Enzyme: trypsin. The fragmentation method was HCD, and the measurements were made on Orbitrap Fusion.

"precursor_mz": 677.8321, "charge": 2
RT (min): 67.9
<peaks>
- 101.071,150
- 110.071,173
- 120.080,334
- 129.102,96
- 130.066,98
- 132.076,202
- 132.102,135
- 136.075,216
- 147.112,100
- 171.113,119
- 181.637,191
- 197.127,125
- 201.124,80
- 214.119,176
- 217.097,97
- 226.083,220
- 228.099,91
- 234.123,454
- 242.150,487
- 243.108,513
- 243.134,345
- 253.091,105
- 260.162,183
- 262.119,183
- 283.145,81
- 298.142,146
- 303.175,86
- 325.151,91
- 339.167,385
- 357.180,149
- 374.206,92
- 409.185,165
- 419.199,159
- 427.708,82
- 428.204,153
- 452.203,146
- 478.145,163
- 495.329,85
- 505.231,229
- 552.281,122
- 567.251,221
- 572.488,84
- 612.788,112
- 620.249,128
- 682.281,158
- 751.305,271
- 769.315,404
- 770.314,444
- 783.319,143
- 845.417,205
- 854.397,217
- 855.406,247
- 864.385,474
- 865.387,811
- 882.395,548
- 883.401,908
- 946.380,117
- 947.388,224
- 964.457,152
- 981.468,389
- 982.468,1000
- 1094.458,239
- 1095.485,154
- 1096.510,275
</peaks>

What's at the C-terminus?
L/I, leucine or isoleucine.

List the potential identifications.
DGTGVHDSIVNQL (prob. 0.99)

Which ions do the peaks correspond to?
882.395 → b9+
242.150 → y2-H2O+
864.385 → b9-H2O+
769.315 → b8+
981.468 → b10+
243.134 → y2-NH3+
751.305 → b8-H2O+
567.251 → b6+
854.397 → a9+
260.162 → y2+
110.071 → H immonium
409.185 → GVHD internal
682.281 → b7+
101.071 → Q immonium
357.180 → y3-NH3+
132.102 → y1+
374.206 → y3+

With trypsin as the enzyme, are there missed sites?
No site was missed.

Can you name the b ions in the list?
b6, b7, b8, b9 and b10.

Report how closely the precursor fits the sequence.
Calculated m/z: 677.8335; error: -2.1 ppm.

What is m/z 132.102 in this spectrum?
m/z 132.102 corresponds to y1+, i.e. the last residue (L), charge 1+.